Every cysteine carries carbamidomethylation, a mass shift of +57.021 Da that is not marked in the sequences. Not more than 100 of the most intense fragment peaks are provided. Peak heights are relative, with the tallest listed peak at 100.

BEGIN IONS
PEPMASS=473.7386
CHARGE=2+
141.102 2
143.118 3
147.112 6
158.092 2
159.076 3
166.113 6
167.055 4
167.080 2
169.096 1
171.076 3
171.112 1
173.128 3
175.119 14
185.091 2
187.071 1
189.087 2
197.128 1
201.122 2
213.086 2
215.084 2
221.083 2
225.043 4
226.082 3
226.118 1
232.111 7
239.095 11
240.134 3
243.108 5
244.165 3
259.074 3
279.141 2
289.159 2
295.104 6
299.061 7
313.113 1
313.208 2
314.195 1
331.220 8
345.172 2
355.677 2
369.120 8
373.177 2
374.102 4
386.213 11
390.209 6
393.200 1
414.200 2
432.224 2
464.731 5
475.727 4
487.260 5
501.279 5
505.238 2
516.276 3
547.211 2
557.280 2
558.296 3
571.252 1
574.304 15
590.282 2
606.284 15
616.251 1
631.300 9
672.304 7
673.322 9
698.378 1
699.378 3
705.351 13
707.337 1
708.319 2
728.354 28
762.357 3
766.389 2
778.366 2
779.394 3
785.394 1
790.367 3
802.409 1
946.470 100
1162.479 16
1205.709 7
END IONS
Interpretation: GSLDQDRR, probable, 90%
Modified residues: none
Formula: C36H63N15O15
Monoisotopic mass: 945.4628 Da
Precursor error: -0.2 ppm
Share of listed intensity explained: 37%
Bonds covered: 5 of 7
Order not shown by the fragments: G1-S2, Q5-D6
Assignments: 158.09 [y1-NH3], 175.12 [y1], 240.13 [b3-H2O], 279.14 [y4-NH3++], 313.21 [y2-H2O], 314.20 [y2-NH3], 331.22 [y2], 345.17 [y5++], 373.18 [b4], 393.20 [y6-NH3++], 464.73 [p-H2O++], 557.28 [y4-NH3], 574.30 [y4], 616.25 [b6], 672.30 [y5-NH3], 785.39 [y6-NH3], 802.41 [y6], 946.47 [p]

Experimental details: The sample was sourced from Homo sapiens. Sample conditions: material: kidney glomeruli (laser-microdissected, FFPE biopsy); clinical group: membranous nephropathy. The peptides come from proteins digested with trypsin. The experiment used Q Exactive as its mass spectrometer.